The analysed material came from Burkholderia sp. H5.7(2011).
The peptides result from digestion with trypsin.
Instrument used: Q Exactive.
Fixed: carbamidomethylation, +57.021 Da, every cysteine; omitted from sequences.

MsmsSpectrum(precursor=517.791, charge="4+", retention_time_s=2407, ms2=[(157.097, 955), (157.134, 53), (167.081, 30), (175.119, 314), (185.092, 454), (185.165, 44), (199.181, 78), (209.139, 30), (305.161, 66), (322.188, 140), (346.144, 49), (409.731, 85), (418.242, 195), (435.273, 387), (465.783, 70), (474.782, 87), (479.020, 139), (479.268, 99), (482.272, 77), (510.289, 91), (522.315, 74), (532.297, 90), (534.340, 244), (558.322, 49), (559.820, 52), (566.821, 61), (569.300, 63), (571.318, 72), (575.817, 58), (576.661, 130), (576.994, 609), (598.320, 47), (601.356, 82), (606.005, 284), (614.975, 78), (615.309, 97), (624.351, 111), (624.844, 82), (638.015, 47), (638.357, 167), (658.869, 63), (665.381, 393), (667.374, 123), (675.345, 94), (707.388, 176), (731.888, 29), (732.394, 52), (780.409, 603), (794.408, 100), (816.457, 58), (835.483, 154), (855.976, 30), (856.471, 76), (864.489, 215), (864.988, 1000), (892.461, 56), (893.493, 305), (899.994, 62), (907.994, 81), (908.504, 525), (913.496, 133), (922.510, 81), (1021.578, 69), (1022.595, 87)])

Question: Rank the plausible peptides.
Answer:
1. GVPSPVREPQKIDMVIFR [99%]

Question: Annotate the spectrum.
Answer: b(2)+ at 157.10; PS-H2O internal at 167.08; y(1)+ at 175.12; PS internal at 185.09; y(2)-NH3+ at 305.16; y(2)+ at 322.19; DMV internal at 346.14; y(3)-NH3+ at 418.24; y(3)+ at 435.27; PVRE internal at 482.27; y(4)+ at 534.34; y(14)+++ at 576.66; y(16)+++ at 638.02; y(5)+ at 665.38; PVREPQ internal at 707.39; y(6)+ at 780.41; y(14)-NH3++ at 855.98; y(14)++ at 864.49; b(16)-H2O++ at 864.99; y(7)+ at 893.49; y(15)++ at 907.99; y(8)+ at 1021.58